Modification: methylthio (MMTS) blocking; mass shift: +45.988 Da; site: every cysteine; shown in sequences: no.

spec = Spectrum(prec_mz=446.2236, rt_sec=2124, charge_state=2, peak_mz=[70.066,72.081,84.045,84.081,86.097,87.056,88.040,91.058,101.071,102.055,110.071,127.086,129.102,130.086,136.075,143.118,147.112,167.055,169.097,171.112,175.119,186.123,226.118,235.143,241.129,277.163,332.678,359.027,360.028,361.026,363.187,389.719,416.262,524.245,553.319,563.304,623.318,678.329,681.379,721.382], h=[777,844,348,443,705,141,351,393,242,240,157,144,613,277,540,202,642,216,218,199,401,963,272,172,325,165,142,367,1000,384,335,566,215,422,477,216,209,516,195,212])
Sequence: NVDSLSEK - very strong
Elemental formula: C36H62N10O16
Error: -2.1 ppm
Matched intensity: 44%
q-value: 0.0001
Protein: 20S rRNA accumulation protein 4 (TSR4, P25040)
Residues: 139-146
Organism: Saccharomyces cerevisiae
Stretches of unproven order: N1-V2, S4-L5, S6-E7
Marked peaks: {"72.08": "immonium V", "84.05": "immonium E-H2O", "84.08": "immonium K-NH3", "86.10": "immonium L/I", "87.06": "a1", "88.04": "immonium D", "102.06": "immonium E", "129.10": "y1-H2O", "130.09": "y1-NH3", "147.11": "y1", "186.12": "a2", "363.19": "y3", "563.30": "y5", "678.33": "y6"}

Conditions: The sample was obtained from Saccharomyces cerevisiae. Protein digestion was performed with trypsin. The instrument used was Q Exactive.